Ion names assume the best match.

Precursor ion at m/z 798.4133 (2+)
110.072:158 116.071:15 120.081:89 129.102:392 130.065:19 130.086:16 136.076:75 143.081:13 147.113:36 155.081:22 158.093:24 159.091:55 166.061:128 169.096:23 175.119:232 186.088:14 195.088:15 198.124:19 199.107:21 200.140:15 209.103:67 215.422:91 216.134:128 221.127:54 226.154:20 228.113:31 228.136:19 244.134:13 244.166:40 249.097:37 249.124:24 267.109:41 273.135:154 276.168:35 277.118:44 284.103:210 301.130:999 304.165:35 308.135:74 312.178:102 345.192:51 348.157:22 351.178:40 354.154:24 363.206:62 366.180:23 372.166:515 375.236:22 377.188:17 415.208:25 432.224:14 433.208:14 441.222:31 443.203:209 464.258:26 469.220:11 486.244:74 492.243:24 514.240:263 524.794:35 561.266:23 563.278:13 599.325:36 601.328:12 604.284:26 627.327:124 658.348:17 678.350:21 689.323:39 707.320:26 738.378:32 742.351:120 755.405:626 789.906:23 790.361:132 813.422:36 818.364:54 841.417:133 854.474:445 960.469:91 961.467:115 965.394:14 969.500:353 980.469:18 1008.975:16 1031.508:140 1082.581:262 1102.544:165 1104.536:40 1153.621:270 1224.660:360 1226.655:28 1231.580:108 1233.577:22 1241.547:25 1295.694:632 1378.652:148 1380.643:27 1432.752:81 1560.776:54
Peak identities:
175.12 → y_1 +R
276.17 → y_2 +T
375.24 → y_3 +V
601.33 → y_5 +PE
658.35 → y_6 +G
755.41 → y_7 +P
854.47 → y_8 +V
969.50 → y_9 +D
1082.58 → y_10 +I
1153.62 → y_11 +A
1224.66 → y_12 +A
1295.69 → y_13 +A
1432.75 → y_14 +H
301.13 → b_2 +YH
372.17 → b_3 +A
443.20 → b_4 +A
514.24 → b_5 +A
627.33 → b_6 +I
742.35 → b_7 +D
841.42 → b_8 +V
158.09 → y_1-NH3
738.38 → y_7-NH3
354.15 → b_3-H2O
273.14 → a_2
415.21 → a_4
486.24 → a_5
813.42 → a_8
789.91 → prec-NH3^2+
143.08 → int. AA
155.08 → int. PG
209.10 → int. HA
351.18 → int. HAAA
110.07 → immonium H
136.08 → immonium Y
Best candidate: YHAAAIDVPGPEVTR [confident]
Modifications: none
Elemental formula: C71H110N20O22
Precursor mass error: +1.1 ppm
Bond coverage: 13 of 14
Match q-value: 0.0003
Stretches of unproven order: P11-E12

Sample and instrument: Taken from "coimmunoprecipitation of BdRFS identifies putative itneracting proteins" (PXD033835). This one is from Brachypodium distachyon. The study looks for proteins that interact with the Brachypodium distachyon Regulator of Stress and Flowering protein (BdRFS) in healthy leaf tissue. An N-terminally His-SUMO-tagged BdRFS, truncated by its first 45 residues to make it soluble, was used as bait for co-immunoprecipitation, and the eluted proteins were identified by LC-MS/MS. The sample: material: leaf; health: healthy; extract: co-immunoprecipitation eluate, in-gel trypsin digest. Cleaved with trypsin. Note that the instrument was Q Exactive HF. Note that fragments of known charge are reported as if singly charged.